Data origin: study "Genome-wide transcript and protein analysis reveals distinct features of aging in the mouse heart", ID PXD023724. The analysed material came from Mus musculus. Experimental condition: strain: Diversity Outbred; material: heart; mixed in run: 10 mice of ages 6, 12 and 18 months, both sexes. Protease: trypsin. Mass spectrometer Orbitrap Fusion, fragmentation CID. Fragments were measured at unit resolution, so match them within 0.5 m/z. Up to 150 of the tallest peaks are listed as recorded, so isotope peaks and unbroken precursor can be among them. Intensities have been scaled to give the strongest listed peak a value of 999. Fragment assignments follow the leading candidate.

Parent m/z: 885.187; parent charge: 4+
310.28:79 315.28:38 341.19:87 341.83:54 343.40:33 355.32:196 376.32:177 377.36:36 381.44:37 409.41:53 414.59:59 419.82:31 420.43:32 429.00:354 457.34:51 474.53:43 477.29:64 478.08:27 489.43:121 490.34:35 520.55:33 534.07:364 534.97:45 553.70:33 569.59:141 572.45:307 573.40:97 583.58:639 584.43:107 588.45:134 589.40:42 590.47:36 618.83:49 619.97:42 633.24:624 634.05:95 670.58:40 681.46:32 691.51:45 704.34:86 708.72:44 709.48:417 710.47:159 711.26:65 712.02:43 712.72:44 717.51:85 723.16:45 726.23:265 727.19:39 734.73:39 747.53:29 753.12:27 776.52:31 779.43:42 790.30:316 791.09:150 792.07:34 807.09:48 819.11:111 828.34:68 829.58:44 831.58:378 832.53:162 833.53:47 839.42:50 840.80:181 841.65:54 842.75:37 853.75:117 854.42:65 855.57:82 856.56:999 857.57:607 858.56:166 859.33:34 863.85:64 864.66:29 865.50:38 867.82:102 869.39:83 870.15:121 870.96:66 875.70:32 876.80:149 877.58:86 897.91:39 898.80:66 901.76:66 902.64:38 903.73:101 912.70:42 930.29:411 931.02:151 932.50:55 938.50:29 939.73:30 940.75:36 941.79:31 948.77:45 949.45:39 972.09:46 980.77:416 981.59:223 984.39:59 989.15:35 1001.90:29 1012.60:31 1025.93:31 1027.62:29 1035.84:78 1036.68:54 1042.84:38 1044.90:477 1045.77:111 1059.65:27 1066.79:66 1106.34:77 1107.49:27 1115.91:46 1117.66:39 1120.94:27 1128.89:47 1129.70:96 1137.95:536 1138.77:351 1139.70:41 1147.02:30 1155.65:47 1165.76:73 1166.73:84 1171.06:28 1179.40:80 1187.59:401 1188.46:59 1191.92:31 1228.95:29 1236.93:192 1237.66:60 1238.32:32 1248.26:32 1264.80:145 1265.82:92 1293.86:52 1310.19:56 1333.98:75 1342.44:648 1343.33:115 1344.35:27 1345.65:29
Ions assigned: 376.32 [y3+ +SNR] | 489.43 [y4+ +I] | 588.45 [y5+ +V] | 853.75 [y7+ +NE[Cation:Na]] | 930.29 [y17++] | 980.77 [y18++ +T] | 1044.90 [y19++ +Q] | 1137.95 [y20++ +W] | 343.40 [b1+ +[TMT6plex]-L] | 457.34 [b2+ +N] | 572.45 [b3+ +D] | 709.48 [b4+ +H] | 355.32 [b4++] | 856.56 [b5+ +F] | 429.00 [b5++] | 1165.76 [b8+ +PLV] | 583.58 [b8++] | 1264.80 [b9+ +V] | 633.24 [b9++] | 726.23 [b10++ +W] | 790.30 [b11++ +Q] | 840.80 [b12++ +T] | 869.39 [b13++ +G] | 903.73 [b14-H2O++] | 534.07 [b7++ or y9++] | 1236.93 [b20++ or y22++] | 377.36 [y3+ 13C] | 490.34 [y4+ 13C] | 573.40 [b3+ 13C] | 589.40 [y5+ 13C] | 710.47 [b4+ 13C] | 857.57 [b5+ 13C] | 1265.82 [b9+ 13C]
Leading candidate: [TMT6plex]-LNDHFPLVVWQTGSGTQTNM[Oxidation]NVNEVISNR with a sodium ion in place of a proton (+21.982 Da); the site is not settled, probability 0.90
Protein: Fumarate hydratase, mitochondrial (Fh, P97807)
Position in protein: 129-157
Protein's organism: Mus musculus
Precursor neutral mass: 3536.719 Da